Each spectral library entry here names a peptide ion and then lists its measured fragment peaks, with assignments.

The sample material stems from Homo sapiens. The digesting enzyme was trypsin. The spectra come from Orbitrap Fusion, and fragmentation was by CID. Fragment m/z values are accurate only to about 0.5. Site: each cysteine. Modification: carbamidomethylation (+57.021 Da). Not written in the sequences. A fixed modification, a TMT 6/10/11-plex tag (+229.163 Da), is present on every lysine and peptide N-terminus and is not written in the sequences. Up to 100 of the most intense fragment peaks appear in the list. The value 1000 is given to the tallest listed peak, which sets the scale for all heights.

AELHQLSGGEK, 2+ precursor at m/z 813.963
<peaks>
230.11: 60,
301.15: 143 [b1],
376.23: 365 [y1],
402.31: 137 [a2],
430.20: 640 [b2],
505.21: 62 [y2],
515.36: 122 [a3],
542.45: 48,
543.23: 650 [b3],
544.23: 65,
562.28: 194 [y3],
619.28: 509 [y4],
652.38: 221 [a4],
654.78: 97 [y10-H2O++],
663.70: 56,
665.21: 52,
679.44: 51,
680.33: 664 [b4],
681.27: 60 [b4 isotope],
688.29: 48 [y5-H2O],
697.42: 128,
699.19: 54,
705.52: 81,
706.37: 1000 [y5],
707.33: 57 [y5 isotope],
708.50: 52,
727.72: 91,
735.38: 233,
736.47: 312,
738.46: 48,
749.03: 59,
755.71: 73,
757.08: 237,
759.69: 193,
768.79: 90,
773.74: 85,
776.28: 101,
778.26: 47,
780.42: 144 [a5],
781.88: 61,
783.12: 99,
785.14: 78,
790.27: 58,
791.06: 80,
792.39: 191,
796.14: 143,
799.13: 233,
800.67: 96,
801.40: 77 [y6-H2O],
805.01: 503 [parent-H2O++],
806.05: 61,
808.41: 206 [b5],
819.45: 820 [y6],
820.39: 92 [y6 isotope],
835.55: 55,
838.63: 47,
839.25: 58,
870.89: 71,
876.29: 69,
877.05: 52,
877.96: 84,
885.08: 84,
893.27: 57,
907.27: 64,
921.45: 783 [b6],
922.39: 101 [b6 isotope],
924.94: 121,
925.99: 60,
929.49: 65 [y7-H2O],
930.45: 280 [y7-NH3],
938.94: 45,
947.50: 571 [y7],
966.34: 48,
979.66: 52,
985.65: 52,
990.68: 237,
991.58: 338,
992.24: 71,
1008.53: 235 [b7],
1024.65: 46,
1065.59: 116 [b8],
1066.45: 64 [b8 isotope],
1084.56: 917 [y8],
1085.51: 60 [y8 isotope],
1122.62: 96 [b9],
1197.72: 460 [y9],
1251.62: 541 [b10],
1252.54: 62 [b10 isotope],
1269.62: 115,
1308.61: 64 [y10-H2O],
1326.65: 193 [y10],
1397.69: 209,
1451.68: 50,
1452.78: 67,
1454.77: 85,
1468.81: 59,
1469.77: 373,
1470.72: 421,
1471.71: 486,
1472.71: 331
</peaks>
Assignment confidence: 99%